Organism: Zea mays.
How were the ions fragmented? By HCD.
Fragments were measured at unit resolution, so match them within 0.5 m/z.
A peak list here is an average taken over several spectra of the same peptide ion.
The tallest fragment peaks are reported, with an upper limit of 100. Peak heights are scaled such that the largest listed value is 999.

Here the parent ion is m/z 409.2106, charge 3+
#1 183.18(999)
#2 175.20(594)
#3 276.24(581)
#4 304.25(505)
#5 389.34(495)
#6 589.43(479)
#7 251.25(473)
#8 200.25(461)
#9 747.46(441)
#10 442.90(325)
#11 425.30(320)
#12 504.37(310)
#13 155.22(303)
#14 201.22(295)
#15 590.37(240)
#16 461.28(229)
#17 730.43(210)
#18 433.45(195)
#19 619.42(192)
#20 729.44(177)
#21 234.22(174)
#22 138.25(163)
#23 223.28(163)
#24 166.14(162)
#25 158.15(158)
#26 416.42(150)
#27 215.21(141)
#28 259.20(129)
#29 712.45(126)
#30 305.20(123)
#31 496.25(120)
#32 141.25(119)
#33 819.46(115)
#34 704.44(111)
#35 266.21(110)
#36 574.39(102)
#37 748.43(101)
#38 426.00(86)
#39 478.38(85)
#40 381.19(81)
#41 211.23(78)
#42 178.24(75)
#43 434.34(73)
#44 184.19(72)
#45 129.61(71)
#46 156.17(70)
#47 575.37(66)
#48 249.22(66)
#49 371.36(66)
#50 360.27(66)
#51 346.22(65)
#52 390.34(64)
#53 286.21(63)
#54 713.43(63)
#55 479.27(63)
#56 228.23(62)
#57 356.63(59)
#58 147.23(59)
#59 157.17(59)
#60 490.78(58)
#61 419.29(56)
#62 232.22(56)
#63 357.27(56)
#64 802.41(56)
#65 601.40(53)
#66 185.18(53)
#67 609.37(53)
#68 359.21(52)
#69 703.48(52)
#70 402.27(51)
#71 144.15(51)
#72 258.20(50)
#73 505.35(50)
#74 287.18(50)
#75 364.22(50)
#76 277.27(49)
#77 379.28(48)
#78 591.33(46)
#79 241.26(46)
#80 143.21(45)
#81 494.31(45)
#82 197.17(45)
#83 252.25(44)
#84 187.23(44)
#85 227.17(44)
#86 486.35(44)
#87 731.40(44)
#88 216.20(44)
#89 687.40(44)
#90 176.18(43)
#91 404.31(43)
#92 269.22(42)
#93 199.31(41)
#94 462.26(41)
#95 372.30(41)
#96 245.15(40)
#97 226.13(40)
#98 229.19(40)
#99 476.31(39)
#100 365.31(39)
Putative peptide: EVLHQDDLTR (0.99)
PTMs: none | Molecular formula: C51H84N16O19 | Calculated mass: 1224.6099 Da | Intensity explained: 43% | Stretches of unproven order: E1-L3
Assigned peaks: y1-NH3 = 158.15, y1 = 175.20, b2-H2O = 211.23, y2-H2O = 258.20, y2-NH3 = 259.20, y2 = 276.24, b5++ = 304.25, y3-H2O = 371.36, y3 = 389.34, y3 13C = 390.34, b7++ = 419.29, y7++ = 442.90, b4-H2O = 461.28, b4-H2O 13C = 462.26, y4-H2O = 486.35, y4 = 504.37, y4 13C = 505.35, b5-H2O = 589.43, b5-H2O 13C = 590.37, y5 = 619.42, b6-H2O = 704.44, y6-H2O = 729.44, y6-NH3 = 730.43, y6-NH3 13C = 731.40, y6 = 747.46, y6 13C = 748.43, b7-H2O = 819.46